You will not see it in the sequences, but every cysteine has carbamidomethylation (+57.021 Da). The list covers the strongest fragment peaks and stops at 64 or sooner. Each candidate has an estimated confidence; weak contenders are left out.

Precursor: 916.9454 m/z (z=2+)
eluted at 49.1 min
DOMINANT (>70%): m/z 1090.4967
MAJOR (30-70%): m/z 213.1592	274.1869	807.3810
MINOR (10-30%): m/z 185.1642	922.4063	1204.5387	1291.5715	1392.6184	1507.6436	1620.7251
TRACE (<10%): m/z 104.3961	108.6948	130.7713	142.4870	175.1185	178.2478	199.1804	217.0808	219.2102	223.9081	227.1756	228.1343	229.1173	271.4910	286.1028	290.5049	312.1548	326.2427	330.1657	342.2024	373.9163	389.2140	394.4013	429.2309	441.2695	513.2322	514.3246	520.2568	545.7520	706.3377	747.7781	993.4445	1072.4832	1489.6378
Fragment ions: {"175.1185": "y1", "185.1642": "a2", "199.1804": "internal LL-CO", "213.1592": "b2", "217.0808": "internal DT", "227.1756": "internal LL", "229.1173": "internal LD", "274.1869": "y2", "312.1548": "internal LDT-H2O", "326.2427": "b3", "330.1657": "internal LDT", "342.2024": "internal LLD", "389.2140": "y3", "441.2695": "b4", "520.2568": "y4", "545.7520": "y9++", "706.3377": "y5", "807.3810": "y6", "922.4063": "y7", "993.4445": "y8", "1072.4832": "y9-H2O", "1090.4967": "y9", "1204.5387": "y10", "1291.5715": "y11", "1392.6184": "y12", "1489.6378": "y13-H2O", "1507.6436": "y13", "1620.7251": "y14"}
Proposed peptide: VLLDTSNPADTWMDVR, 0.99
Molecular formula: C79H125N21O27S; Calculated monoisotopic mass: 1831.8774 Da; Mass error: -0.7 ppm; Order not fixed by the main ion series: V1-L2

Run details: The sample comes from Prevotella intermedia ATCC 25611 = DSM 20706. Proteolysis: trypsin. Mass spectrometer: Orbitrap Fusion Lumos.